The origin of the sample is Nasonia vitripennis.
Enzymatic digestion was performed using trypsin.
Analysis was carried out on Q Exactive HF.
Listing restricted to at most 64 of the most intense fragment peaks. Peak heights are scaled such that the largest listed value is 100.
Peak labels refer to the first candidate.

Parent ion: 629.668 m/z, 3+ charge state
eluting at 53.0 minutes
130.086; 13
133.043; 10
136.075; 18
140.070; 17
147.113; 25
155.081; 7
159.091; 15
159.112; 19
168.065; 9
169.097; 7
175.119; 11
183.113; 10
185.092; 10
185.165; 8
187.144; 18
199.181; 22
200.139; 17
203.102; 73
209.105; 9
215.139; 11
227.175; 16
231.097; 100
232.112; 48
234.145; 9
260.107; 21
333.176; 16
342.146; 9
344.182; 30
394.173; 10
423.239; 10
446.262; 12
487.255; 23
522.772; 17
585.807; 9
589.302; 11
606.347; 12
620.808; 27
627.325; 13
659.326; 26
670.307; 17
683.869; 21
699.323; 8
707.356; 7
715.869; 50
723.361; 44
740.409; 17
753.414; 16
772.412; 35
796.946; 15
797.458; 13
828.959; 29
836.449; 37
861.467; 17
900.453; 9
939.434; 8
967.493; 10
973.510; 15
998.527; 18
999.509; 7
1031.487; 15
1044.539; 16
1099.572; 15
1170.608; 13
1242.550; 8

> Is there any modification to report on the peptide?
Yes (oxidation on M6).

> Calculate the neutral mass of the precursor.
The expression (m/z − 1.00728) × 3 evaluates to 1885.982 Da.

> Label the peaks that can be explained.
[(147.113, "y1+ +K"), (333.176, "y3+ +GE"), (446.262, "y4+ +L"), (861.467, "y8+"), (998.527, "y9+ +H"), (1099.572, "y10+ +T"), (1170.608, "y11+ +A"), (585.807, "y11++"), (659.326, "y12++ +M(ox)"), (715.869, "y13++ +L"), (772.412, "y14++ +I"), (828.959, "y15++ +I"), (231.097, "b2+ +TE"), (344.182, "b3+ +I"), (130.086, "y1-NH3+"), (627.325, "y12-CH4SO++"), (683.869, "y13-CH4SO++"), (707.356, "y13-NH3++"), (740.409, "y14-CH4SO++"), (203.102, "a2+"), (199.181, "internal II-CO"), (227.175, "internal II")]

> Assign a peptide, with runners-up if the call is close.
TEIILM(ox)ATHTQSVLGEK [0.99]